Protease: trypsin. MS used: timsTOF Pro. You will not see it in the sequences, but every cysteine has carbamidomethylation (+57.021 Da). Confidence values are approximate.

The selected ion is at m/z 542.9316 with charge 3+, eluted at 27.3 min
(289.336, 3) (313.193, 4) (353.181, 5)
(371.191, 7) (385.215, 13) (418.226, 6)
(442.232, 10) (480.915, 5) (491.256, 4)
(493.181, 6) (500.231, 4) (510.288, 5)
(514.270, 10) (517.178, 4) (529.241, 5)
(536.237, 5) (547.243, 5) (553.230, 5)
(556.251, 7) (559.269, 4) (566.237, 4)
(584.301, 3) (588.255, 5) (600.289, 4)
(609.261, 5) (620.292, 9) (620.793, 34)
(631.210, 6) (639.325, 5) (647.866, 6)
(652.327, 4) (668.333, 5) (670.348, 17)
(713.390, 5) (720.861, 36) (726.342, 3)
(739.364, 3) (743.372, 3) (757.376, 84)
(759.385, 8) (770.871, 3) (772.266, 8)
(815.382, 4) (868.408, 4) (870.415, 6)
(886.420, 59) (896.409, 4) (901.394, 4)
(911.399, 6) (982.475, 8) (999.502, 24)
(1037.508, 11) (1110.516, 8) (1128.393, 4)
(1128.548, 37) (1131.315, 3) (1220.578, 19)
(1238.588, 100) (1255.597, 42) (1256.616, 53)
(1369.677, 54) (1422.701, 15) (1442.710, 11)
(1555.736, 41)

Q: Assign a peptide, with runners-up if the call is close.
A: {"ADAIQELESGVETHK": 0.99}

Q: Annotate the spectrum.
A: {"353.181": "b4-H2O", "371.191": "b4", "385.215": "y3", "480.915": "y13+++", "491.256": "y9-H2O++", "500.231": "int. QELE", "620.292": "y11-NH3++", "652.327": "y6-H2O", "670.348": "y6", "720.861": "y13++", "739.364": "y7-H2O", "757.376": "y7", "868.408": "y8-H2O", "870.415": "b8", "886.420": "y8", "982.475": "y9-NH3", "999.502": "y9", "1110.516": "y10-H2O", "1128.548": "y10", "1238.588": "y11-H2O", "1256.616": "y11", "1369.677": "y12", "1422.701": "y13-H2O", "1555.736": "y14"}